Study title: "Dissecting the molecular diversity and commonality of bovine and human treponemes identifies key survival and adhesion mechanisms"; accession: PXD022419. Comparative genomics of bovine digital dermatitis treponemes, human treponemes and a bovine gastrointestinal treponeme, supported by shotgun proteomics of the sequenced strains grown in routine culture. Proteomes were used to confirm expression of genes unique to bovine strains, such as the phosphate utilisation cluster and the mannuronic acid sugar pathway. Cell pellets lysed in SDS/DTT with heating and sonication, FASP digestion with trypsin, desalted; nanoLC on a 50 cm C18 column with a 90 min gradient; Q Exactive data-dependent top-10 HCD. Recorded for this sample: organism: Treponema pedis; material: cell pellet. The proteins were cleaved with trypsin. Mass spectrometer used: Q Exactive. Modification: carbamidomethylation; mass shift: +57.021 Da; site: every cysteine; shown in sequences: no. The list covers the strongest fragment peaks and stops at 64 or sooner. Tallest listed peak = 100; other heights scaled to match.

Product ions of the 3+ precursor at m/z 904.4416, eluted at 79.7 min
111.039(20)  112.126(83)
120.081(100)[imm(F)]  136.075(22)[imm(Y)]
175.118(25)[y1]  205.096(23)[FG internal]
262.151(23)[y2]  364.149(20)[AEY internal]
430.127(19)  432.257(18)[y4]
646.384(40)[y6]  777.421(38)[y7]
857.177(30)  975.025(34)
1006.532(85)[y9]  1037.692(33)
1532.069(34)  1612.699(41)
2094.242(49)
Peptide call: IAEYAEFFSFGTNDLTQMTIGISR
Est. probability: 45%
Other candidates: IAEYAEFFSFGTNDLTQMTLGISR, probability 45%
Mass alone cannot separate the I and L versions.